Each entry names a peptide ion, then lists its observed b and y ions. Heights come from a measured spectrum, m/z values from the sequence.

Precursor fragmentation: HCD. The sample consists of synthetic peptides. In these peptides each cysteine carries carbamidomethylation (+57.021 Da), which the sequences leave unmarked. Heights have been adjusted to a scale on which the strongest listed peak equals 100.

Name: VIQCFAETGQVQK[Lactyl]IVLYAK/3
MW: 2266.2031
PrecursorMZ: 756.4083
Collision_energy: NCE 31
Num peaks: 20
147.113 68 y(1)
213.160 86 b(2)
218.150 100 y(2)
341.218 20 b(3)
381.213 91 y(3)
494.297 87 y(4)
501.249 5 b(4)
517.816 24 y(8)++
593.366 53 y(5)
648.317 12 b(5)
659.890 4 y(11)++
706.450 47 y(6)
710.414 4 y(12)++
848.397 4 b(7)
906.566 39 y(7)
1006.466 17 b(9)
1034.625 40 y(8)
1133.693 25 y(9)
1419.821 4 y(12)
1619.900 3 y(14)

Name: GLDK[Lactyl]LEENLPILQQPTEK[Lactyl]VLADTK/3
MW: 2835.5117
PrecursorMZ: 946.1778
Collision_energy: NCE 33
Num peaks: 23
147.113 20 y(1)
171.113 9 b(2)
248.160 28 y(2)
286.140 14 b(3)
363.187 11 y(3)
434.225 19 y(4)
486.256 12 b(4)
547.309 25 y(5)
587.322 13 y(10)++
599.340 18 b(5)
646.377 11 y(6)
728.383 10 b(6)
846.493 8 y(7)
857.425 7 b(7)
971.468 7 b(8)
975.536 6 y(8)
1076.583 8 y(9)
1084.552 33 b(9)
1173.636 100 y(10)
1294.689 7 b(11)
1301.695 10 y(11)
1429.753 10 y(12)
1542.837 6 y(13)

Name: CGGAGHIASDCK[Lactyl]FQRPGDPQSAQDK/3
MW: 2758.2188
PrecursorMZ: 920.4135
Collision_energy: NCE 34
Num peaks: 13
147.113 15 y(1)
262.140 20 y(2)
275.081 7 b(3)
390.198 9 y(3)
403.139 6 b(5)
461.235 9 y(4)
548.267 17 y(5)
773.379 100 y(7)
781.330 19 b(14)++
907.907 5 b(16)++
1042.457 11 b(19)++
1042.480 14 y(10)
1207.561 8 y(21)++

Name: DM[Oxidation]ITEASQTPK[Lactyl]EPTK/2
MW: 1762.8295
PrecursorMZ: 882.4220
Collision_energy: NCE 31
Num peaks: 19
147.113 6 y(1)
248.160 2 y(2)
263.070 100 b(2)
345.213 34 y(3)
376.154 18 b(3)
474.256 11 y(4)
477.201 11 b(4)
606.244 5 b(5)
674.372 1 y(5)
764.313 4 b(7)
771.425 66 y(6)
872.472 20 y(7)
993.419 2 b(9)
1000.531 5 y(8)
1087.563 33 y(9)
1158.600 15 y(10)
1287.643 10 y(11)
1388.690 15 y(12)
1501.774 4 y(13)

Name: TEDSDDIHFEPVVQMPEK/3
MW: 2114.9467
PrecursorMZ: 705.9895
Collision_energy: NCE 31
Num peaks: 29
147.113 27 y(1)
187.108 9 y(3)++
231.098 95 b(2)
276.155 9 y(2)
346.124 26 b(3)
373.208 100 y(3)
433.157 5 b(4)
457.180 2 b(8)++
464.252 17 y(8)++
504.249 22 y(4)
528.773 2 y(9)++
632.307 21 y(5)
663.210 2 b(6)
670.837 37 y(11)++
727.379 4 y(12)++
731.376 26 y(6)
742.831 4 b(13)++
830.444 3 y(7)
842.406 4 y(14)++
872.380 6 b(15)++
885.922 27 y(15)++
913.353 5 b(8)
927.497 49 y(8)
943.435 40 y(16)++
1007.957 8 y(17)++
1056.539 32 y(9)
1060.422 2 b(9)
1203.608 24 y(10)
1340.667 9 y(11)